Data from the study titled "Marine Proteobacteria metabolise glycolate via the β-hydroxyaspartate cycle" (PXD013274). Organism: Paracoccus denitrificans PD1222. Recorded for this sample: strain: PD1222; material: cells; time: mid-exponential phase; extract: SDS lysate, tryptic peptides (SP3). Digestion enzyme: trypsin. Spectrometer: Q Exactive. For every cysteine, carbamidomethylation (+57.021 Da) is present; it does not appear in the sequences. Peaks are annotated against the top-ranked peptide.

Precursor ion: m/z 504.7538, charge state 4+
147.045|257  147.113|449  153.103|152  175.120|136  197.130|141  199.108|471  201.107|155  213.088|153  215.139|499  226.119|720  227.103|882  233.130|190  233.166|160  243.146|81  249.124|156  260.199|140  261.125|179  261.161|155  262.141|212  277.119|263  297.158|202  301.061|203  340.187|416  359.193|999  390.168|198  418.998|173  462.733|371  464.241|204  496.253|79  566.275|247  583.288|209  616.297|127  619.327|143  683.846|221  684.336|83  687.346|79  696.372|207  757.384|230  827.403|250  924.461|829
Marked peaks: y(1) = 147.11; int. PE-CO = 199.11; int. PD = 213.09; int. PE = 227.10; a(2) = 233.13; int. IF-CO = 233.17; int. NK = 243.15; int. FE-CO = 249.12; b(2) = 261.13; int. IF = 261.16; y(2) = 262.14; int. FE = 277.12; int. PEI = 340.19; y(3) = 359.19; b(3) = 390.17; y(8)^2 = 462.73; y(4) = 496.25; int. PMLSH = 566.28; y(5) = 583.29; int. PEIFE = 616.30; y(11)^2 = 619.33; y(12)^2 = 683.85; y(6) = 696.37; y(13)^2 = 757.38; y(7) = 827.40; y(8) = 924.46
Shortlist:
1. YPEIFEANKPMLSHPDK | 99%
Modifications: none
Theoretical neutral mass: 2014.9822 Da
Precursor error: +1.9 ppm
Explained intensity: 71%
Backbone bonds with an ion: 13 of 16
Protein match: Potassium binding protein Kbp (Pden_2004, A1B3K2)
Residues: 133-149